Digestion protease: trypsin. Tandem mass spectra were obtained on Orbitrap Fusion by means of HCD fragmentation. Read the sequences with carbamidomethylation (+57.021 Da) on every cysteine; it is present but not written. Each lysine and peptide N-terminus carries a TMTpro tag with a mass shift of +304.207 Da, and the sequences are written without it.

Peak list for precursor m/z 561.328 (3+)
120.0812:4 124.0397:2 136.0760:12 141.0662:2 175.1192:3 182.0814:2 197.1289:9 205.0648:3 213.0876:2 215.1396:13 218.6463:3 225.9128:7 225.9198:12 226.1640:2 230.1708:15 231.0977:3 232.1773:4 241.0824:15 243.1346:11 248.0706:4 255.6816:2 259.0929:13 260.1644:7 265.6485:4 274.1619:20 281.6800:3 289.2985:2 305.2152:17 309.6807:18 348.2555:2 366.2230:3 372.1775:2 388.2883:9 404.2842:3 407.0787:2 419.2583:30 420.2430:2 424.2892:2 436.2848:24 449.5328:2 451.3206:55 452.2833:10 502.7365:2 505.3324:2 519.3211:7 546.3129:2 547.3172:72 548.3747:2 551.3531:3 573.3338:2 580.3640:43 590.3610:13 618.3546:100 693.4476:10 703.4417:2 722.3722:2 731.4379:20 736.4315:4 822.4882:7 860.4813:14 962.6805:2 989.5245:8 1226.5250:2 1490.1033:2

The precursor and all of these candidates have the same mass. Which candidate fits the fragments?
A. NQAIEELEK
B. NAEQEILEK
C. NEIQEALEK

Best fit: A

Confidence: 0.99
Identified fragments: 215.1396 -> int IE-CO, 226.1640 -> y1++, 231.0977 -> int EE-CO, 241.0824 -> int EE-H2O, 243.1346 -> int IE, 259.0929 -> int EE, 281.6800 -> y2-H2O++, 305.2152 -> intact tag, 372.1775 -> int IEE, 419.2583 -> b1+, 451.3206 -> y1+, 519.3211 -> a2+, 547.3172 -> b2+, 580.3640 -> y2+, 590.3610 -> a3+, 618.3546 -> b3+, 693.4476 -> y3+, 703.4417 -> a4+, 731.4379 -> b4+, 822.4882 -> y4+, 860.4813 -> b5+, 989.5245 -> b6+